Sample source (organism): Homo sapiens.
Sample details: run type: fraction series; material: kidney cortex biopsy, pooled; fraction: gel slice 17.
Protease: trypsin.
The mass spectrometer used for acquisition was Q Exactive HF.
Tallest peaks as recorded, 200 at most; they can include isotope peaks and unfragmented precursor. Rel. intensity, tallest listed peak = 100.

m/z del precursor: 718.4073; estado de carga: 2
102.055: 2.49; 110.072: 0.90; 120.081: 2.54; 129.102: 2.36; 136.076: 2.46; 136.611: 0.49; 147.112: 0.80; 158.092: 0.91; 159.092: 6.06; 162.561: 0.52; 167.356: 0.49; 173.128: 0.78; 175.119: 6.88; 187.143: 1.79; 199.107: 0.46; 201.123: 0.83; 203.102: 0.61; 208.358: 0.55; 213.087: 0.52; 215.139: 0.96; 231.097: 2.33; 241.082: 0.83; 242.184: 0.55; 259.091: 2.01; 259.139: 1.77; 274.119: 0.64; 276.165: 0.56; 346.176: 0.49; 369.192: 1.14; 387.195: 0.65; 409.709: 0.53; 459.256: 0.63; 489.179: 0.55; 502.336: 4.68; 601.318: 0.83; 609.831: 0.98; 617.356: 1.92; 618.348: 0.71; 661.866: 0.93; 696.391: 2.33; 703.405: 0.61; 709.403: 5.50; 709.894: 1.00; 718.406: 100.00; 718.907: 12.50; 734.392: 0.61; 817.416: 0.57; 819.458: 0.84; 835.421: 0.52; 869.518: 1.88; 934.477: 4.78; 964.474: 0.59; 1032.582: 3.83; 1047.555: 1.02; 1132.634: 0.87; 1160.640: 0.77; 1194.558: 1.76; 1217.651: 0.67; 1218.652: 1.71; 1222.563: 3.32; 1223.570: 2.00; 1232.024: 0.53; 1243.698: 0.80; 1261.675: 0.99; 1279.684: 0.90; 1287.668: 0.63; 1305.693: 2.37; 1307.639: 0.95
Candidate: ISWYLRDIITR - 99%
Formula: C67H106N18O17
Monoisotopic mass: 1434.7983 Da
Error: +1.2 ppm
Matched intensity: 82%
Backbone bonds with an ion: 8 of 10
Organism: Homo sapiens
Precursor neutral mass: 1434.800 Da
Stretches of unproven order: Y4-R6
Identified fragments: 136.076 immonium Y, 158.092 y1-NH3, 159.092 immonium W, 173.128 a2, 175.119 y1, 187.143 int(IT-CO), 201.123 b2, 215.139 int(IT), 259.139 y2-NH3, 274.119 int(SW), 276.165 y2, 369.192 b3-H2O, 387.195 b3, 502.336 y4, 609.831 y9-NH3++, 617.356 y5, 618.348 y9++, 661.866 y10++, 709.403 precursor-H2O++, 709.894 precursor-NH3++, 718.406 precursor++, 718.907 precursor++ iso1, 819.458 b6, 869.518 y7-NH3, 934.477 b7, 1032.582 y8-NH3, 1047.555 b8, 1160.640 b9, 1218.652 y9-NH3, 1243.698 b10-H2O, 1261.675 b10, 1305.693 y10-NH3